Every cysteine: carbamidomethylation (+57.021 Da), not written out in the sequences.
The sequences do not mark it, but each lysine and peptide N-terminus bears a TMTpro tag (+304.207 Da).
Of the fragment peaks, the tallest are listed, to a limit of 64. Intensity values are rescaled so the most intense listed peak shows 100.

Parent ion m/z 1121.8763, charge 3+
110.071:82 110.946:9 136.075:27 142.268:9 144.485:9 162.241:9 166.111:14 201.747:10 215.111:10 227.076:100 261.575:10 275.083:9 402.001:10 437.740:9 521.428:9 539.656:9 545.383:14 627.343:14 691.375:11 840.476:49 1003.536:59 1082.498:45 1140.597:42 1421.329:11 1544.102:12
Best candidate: ATLSYYHLQSNDTPDTGIPYNNGTFNR
Confidence: low, 60%
Also possible: n/a
Neutral mass: 3362.607 Da
Fragment ions:
110.071 82 immonium H
110.946 9 unassigned
136.075 27 immonium Y
142.268 9 unassigned
144.485 9 unassigned
162.241 9 unassigned
166.111 14 unassigned
201.747 10 unassigned
215.111 10 unassigned
227.076 100 unassigned
261.575 10 unassigned
275.083 9 unassigned
402.001 10 unassigned
437.740 9 unassigned
521.428 9 unassigned
539.656 9 unassigned
545.383 14 unassigned
627.343 14 b_8^2+
691.375 11 b_9^2+
840.476 49 b_5
1003.536 59 b_6
1082.498 45 y_9
1140.597 42 b_7
1421.329 11 unassigned
1544.102 12 unassigned

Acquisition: Digested with trypsin. The mass spectrometer used for acquisition was Orbitrap Exploris 480. Fragment peaks have been charge-reduced to 1+ wherever their charge could be determined.